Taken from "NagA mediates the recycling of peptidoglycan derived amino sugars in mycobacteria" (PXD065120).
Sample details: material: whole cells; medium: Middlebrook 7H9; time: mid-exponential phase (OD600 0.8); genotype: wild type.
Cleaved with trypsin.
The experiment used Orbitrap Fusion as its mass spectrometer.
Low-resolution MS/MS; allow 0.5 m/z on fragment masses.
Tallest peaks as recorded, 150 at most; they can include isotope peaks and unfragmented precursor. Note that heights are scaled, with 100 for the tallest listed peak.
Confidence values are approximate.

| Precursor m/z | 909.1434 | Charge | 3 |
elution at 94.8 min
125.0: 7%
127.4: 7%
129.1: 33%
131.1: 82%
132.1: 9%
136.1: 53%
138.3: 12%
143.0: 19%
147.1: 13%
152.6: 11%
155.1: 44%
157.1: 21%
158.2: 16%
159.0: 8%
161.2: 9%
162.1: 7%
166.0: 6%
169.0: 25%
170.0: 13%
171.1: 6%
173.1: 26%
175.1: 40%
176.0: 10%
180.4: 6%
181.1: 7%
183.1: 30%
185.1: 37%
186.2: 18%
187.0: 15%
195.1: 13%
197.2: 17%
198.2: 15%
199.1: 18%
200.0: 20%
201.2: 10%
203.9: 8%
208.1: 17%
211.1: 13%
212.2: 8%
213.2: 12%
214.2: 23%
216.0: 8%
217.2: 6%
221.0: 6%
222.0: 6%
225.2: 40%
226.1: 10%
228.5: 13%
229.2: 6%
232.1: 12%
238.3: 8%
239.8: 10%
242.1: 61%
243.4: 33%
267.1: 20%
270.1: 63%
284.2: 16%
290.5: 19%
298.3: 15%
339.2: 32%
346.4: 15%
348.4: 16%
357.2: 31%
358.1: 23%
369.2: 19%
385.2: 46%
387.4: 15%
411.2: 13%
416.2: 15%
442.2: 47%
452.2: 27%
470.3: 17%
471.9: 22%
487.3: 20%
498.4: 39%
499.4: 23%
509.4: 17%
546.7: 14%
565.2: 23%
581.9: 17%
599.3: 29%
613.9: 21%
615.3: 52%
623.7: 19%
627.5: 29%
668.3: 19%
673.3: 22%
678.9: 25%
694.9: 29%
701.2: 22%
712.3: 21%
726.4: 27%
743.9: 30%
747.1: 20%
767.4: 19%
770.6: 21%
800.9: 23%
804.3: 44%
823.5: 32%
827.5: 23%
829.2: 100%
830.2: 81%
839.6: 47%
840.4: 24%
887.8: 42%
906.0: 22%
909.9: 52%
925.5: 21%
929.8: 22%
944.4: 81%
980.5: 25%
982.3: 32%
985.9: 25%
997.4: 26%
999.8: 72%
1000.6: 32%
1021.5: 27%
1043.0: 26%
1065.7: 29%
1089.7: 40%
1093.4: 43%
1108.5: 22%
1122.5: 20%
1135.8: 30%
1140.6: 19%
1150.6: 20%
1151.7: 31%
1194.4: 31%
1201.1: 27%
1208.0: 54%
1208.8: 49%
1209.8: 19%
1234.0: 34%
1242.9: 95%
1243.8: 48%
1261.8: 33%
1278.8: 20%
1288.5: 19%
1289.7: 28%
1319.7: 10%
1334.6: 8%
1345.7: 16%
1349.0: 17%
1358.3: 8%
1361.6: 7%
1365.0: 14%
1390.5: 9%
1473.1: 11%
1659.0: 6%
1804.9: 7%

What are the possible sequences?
{"LQPGDSLQIDGEGAHGPVDLVELPIR": 0.99}

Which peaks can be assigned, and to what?
175.1: y1, 214.2: a2, 242.1: b2, 270.1: y2-H2O, 339.2: b3, 385.2: y3, 498.4: y4, 627.5: y5 or b12 2+, 726.4: y6, 839.6: y7, 840.4: y7 13C, 887.8: y17 2+, 944.4: b19 2+ or y18 2+, 1150.6: y10, 1194.4: y23 2+, 1242.9: y24 2+, 1659.0: y16

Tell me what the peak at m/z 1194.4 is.
At m/z 1194.4: y23 2+, corresponding to the last 23 residues (GDSLQIDGEGAHGPVDLVELPIR), charge 2+.

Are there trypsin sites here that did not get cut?
No site was missed.

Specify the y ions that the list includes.
y1, y3, y4, y6, y7, y10, y16, y17, y23 and y24.